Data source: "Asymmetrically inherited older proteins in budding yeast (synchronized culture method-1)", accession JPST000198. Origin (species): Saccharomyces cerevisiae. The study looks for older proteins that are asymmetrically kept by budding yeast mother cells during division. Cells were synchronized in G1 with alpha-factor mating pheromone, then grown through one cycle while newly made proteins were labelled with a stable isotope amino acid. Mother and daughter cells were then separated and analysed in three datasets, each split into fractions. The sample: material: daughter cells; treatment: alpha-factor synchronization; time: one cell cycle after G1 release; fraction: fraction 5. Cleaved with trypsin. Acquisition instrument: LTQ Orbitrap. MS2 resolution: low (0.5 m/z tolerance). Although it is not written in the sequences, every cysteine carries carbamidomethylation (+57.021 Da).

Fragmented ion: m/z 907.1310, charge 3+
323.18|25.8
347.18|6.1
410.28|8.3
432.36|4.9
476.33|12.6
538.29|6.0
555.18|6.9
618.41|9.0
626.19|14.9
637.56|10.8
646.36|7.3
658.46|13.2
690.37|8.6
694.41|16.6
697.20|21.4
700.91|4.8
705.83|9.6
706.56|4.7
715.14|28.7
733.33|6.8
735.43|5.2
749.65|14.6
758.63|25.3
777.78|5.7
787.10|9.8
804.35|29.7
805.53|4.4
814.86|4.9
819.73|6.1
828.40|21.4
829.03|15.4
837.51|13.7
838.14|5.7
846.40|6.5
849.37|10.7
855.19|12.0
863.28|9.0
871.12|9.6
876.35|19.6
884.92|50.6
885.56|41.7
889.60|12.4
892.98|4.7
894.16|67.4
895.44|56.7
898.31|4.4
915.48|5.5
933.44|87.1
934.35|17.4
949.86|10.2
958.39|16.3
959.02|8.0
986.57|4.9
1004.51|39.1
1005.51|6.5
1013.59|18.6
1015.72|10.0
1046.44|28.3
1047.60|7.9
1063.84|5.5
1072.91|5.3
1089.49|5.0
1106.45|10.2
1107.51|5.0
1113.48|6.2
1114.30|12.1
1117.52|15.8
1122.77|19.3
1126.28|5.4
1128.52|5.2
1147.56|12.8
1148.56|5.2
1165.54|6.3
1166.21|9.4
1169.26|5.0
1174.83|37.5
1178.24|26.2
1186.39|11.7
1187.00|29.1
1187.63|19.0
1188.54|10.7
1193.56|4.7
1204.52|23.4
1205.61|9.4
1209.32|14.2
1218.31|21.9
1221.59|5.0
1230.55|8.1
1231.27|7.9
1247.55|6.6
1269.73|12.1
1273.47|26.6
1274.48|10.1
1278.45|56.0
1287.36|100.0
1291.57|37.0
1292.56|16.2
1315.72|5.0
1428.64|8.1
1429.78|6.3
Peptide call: GVQSPPKPPPSNEISGTIENDVESIK - 0.99
PTMs: none
Precursor error: -0.0 ppm
Share of listed intensity explained: 58%
Cleavages seen: 17 of 25
From protein: SAGA complex subunit NGG1 (NGG1, P32494)
Location: 131-156
Protein's organism: Saccharomyces cerevisiae
Neutral mass: 2718.371 Da
Residues the ladder does not order: G1-Q3, P6-K7, P8-E13
Marked peaks: {"347.18": "y3", "476.33": "y4", "690.37": "y6", "804.35": "y7", "933.44": "y8", "1046.44": "y9", "1147.56": "y10", "1204.52": "y11", "1291.57": "y12", "646.36": "y12++", "1013.59": "y19++", "1126.28": "y21++", "1174.83": "y22++", "1218.31": "y23++", "694.41": "b7", "1315.72": "b13", "658.46": "b13++", "1428.64": "b14", "715.14": "b14++", "787.10": "b16++", "837.51": "b17++", "894.16": "b18++", "958.39": "b19++", "1015.72": "b20++", "1072.91": "b21++", "1122.77": "b22++", "1187.00": "b23++", "1230.55": "b24++", "1287.36": "b25++", "915.48": "y8-H2O", "1004.51": "y19-H2O++", "1165.54": "y22-H2O++", "705.83": "b14-H2O++", "828.40": "b17-H2O++", "884.92": "b18-H2O++", "1113.48": "b22-H2O++", "1178.24": "b23-H2O++", "1221.59": "b24-H2O++", "538.29": "a6", "805.53": "y7 isotope", "934.35": "y8 isotope", "1047.60": "y9 isotope", "1148.56": "y10 isotope", "1205.61": "y11 isotope", "1292.56": "y12 isotope", "1429.78": "b14 isotope"}